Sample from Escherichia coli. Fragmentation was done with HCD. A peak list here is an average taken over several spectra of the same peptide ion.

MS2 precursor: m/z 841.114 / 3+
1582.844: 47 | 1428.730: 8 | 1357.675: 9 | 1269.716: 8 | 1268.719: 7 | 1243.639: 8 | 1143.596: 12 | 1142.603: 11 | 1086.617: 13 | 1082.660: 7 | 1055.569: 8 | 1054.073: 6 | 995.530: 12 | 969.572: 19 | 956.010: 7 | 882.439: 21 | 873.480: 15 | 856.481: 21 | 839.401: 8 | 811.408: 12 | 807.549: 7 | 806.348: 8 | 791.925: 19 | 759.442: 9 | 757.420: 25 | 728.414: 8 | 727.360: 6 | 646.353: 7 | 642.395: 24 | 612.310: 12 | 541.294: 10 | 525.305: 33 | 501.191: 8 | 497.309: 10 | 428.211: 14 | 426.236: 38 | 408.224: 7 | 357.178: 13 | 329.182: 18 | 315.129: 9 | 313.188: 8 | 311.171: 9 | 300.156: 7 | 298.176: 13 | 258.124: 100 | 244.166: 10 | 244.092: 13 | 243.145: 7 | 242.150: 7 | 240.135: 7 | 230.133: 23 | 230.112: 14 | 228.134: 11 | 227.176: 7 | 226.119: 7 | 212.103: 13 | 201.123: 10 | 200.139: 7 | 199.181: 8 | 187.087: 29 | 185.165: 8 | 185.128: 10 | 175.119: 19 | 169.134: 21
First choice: AWVPVTQ[+0.9840]VPNC[+57.0215]WLLVDGVNKPK
How sure: medium
Runners-up: AWVPVTQVPN[+0.9840]C[+57.0215]WLLVDGVNKPK (very low)
Species: Escherichia coli
Marked peaks (top candidate):
1582.844: 47 ? | 1428.730: 8 ? | 1357.675: 9 ? | 1269.716: 8 y11 M+1 | 1268.719: 7 y11 | 1243.639: 8 ? | 1143.596: 12 ? | 1142.603: 11 ? | 1086.617: 13 ? | 1082.660: 7 y10 | 1055.569: 8 ? | 1054.073: 6 ? | 995.530: 12 ? | 969.572: 19 y9 | 956.010: 7 ? | 882.439: 21 ? | 873.480: 15 ? | 856.481: 21 y8 | 839.401: 8 ? | 811.408: 12 ? | 807.549: 7 ? | 806.348: 8 ? | 791.925: 19 ? | 759.442: 9 ? | 757.420: 25 y7 | 728.414: 8 ? | 727.360: 6 ? | 646.353: 7 ? | 642.395: 24 y6 | 612.310: 12 ? | 541.294: 10 ? | 525.305: 33 ? | 501.191: 8 ? | 497.309: 10 ? | 428.211: 14 ? | 426.236: 38 ? | 408.224: 7 ? | 357.178: 13 ? | 329.182: 18 ? | 315.129: 9 ? | 313.188: 8 y6-NH3++ | 311.171: 9 internal VPN | 300.156: 7 ? | 298.176: 13 internal PVT | 258.124: 100 b2 | 244.166: 10 y2 | 244.092: 13 ? | 243.145: 7 ? | 242.150: 7 ? | 240.135: 7 ? | 230.133: 23 a2 | 230.112: 14 ? | 228.134: 11 ? | 227.176: 7 ? | 226.119: 7 ? | 212.103: 13 ? | 201.123: 10 ? | 200.139: 7 ? | 199.181: 8 ? | 187.087: 29 ? | 185.165: 8 ? | 185.128: 10 ? | 175.119: 19 ? | 169.134: 21 ?